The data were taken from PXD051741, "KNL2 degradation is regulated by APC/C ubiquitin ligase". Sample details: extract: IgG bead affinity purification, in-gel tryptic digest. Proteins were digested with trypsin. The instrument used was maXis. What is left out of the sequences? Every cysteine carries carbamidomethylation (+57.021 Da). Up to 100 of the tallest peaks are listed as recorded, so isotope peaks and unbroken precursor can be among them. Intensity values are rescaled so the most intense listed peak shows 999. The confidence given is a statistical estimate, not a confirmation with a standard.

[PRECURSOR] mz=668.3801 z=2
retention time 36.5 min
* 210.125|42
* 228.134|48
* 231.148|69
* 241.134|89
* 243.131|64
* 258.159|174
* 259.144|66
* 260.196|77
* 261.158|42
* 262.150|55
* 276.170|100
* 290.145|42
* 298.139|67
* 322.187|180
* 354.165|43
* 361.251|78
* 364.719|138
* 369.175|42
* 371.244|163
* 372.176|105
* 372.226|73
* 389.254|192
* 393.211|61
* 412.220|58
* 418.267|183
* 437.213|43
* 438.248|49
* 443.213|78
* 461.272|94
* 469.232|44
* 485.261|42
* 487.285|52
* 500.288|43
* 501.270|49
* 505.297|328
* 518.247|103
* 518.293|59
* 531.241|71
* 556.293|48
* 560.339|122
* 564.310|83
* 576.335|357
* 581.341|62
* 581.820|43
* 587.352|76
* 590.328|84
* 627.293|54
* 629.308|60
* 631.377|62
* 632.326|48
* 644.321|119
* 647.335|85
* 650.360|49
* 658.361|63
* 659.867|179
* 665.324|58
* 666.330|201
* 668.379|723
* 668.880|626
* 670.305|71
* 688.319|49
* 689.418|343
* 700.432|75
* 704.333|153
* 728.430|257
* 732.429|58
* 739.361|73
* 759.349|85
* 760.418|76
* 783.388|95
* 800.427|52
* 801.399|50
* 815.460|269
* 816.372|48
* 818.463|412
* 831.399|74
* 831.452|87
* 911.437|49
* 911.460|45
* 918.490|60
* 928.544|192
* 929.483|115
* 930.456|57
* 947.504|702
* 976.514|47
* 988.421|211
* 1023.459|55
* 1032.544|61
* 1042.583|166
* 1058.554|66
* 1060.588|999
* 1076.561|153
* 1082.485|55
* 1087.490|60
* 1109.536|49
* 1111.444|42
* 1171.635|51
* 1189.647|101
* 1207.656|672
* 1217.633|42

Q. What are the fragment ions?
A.
1060.59  y10+
668.38  precursor++
947.50  y9+
1207.66  y11+
668.88  precursor++ 13C
818.46  y8+
576.34  y6+
689.42  y7+
505.30  y5+
389.25  b3+
418.27  y4+
659.87  precursor-NH3++
258.16  b2-H2O+
1042.58  y10-H2O+
371.24  b3-H2O+
1076.56  b10+
929.48  y9-H2O+
372.18  int LEE
1189.65  b11+
276.17  b2+
831.45  b7+
647.34  b5+
443.21  int EELA
260.20  y2+
760.42  b6+
372.23  b3-NH3+
259.14  b2-NH3+
1058.55  b10-H2O+
918.49  b8+
518.29  b4+
732.43  a6+
487.29  y5-H2O+
1171.64  b11-H2O+
501.27  b4-NH3+
500.29  b4-H2O+
354.17  int LEE-H2O
485.26  int LEEL
261.16  int FL

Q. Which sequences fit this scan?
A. KFLEELASGTLK, probability 0.99

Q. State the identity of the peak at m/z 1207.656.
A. The peak at m/z 1207.656 is assigned to y11+, which represents the last 11 residues (FLEELASGTLK), charge 1+.